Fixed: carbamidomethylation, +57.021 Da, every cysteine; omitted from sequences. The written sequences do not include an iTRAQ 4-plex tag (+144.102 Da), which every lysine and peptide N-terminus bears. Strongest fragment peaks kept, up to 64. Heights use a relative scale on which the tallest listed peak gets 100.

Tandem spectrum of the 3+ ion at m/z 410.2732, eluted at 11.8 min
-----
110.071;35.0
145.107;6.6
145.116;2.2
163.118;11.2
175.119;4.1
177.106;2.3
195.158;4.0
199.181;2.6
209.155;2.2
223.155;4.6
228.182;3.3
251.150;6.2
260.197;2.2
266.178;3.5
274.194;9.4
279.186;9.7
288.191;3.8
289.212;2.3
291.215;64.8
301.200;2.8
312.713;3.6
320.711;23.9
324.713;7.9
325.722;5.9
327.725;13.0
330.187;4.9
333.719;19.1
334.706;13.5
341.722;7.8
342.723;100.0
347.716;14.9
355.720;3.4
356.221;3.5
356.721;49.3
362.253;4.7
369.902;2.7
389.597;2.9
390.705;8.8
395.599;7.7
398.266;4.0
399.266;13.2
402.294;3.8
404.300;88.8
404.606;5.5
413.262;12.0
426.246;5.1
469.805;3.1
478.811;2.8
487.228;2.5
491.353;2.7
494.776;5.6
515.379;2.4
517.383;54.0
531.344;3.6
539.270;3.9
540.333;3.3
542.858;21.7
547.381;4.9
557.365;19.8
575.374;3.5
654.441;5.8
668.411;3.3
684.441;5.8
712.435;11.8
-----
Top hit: KGTHLLK, probability 95%
Modified residues: only the fixed ones
Monoisotopic mass: 1227.8029 Da
Precursor error: -4.1 ppm
Share of listed intensity explained: 53%
Protein match: Transcription elongation factor SPT6 (SUPT6H, Q7KZ85)
Residues: 996-1002
Species: Homo sapiens
Observed mass: 1227.798 Da
Marked peaks:
| m/z | ion |
|---|---|
| 291.22 | y1 +K |
| 404.30 | y2 +L |
| 517.38 | y3 +L |
| 654.44 | y4 +H |
| 327.73 | y4(2+) |
| 209.16 | b1(2+) +K |
| 575.37 | b3 +GT |
| 288.19 | b3(2+) |
| 712.44 | b4 +H |
| 356.72 | b4(2+) |
| 413.26 | b5(2+) +L |
| 469.81 | b6(2+) +L |
| 557.37 | b3-18 |
| 279.19 | b3-18(2+) |
| 347.72 | b4-18(2+) |
| 547.38 | a3 |
| 684.44 | a4 |
| 223.16 | int(HL-28) |
| 251.15 | int(HL) |
| 110.07 | immonium H |

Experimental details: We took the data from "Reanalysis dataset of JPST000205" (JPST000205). The sample is from Homo sapiens. Proteolytic enzyme: trypsin. Mass spectrometer: LTQ Orbitrap Velos.